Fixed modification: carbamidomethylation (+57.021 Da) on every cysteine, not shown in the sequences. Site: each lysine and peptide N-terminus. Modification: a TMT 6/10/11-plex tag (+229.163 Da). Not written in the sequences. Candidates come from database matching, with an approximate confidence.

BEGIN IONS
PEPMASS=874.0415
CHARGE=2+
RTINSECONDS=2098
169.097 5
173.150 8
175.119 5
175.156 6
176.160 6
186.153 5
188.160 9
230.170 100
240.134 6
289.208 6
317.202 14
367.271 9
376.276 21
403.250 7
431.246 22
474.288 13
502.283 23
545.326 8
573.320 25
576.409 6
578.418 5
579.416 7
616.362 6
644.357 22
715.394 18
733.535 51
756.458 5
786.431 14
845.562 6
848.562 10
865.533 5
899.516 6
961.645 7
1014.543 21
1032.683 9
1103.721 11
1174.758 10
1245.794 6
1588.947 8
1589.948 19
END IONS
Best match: SNAAAAALDKK
ID confidence: firm, 99%
Mods: only the fixed ones
Matched intensity: 79%
Bond coverage: 10 of 10
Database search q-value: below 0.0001
Order not shown by the fragments: none
Fragment ions: tag ion = 230.17, y2 = 733.54, b4 = 573.32, b3 = 502.28, b5 = 644.36, b2 = 431.25, y1 = 376.28, b9 = 1014.54, b6 = 715.39, b1 = 317.20, b7 = 786.43, a3 = 474.29, y6 = 1103.72, y3 = 848.56, y7 = 1174.76, y5 = 1032.68, a4 = 545.33, y4 = 961.65, a2 = 403.25, y8 = 1245.79, a1 = 289.21, a5 = 616.36, b8 = 899.52, prec-NH3 2+ = 865.53

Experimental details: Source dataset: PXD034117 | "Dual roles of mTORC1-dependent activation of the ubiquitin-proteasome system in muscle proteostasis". Species sampled: Mus musculus. Experimental condition: material: skeletal muscle. The peptides result from digestion with trypsin. Data acquired on Q Exactive HF.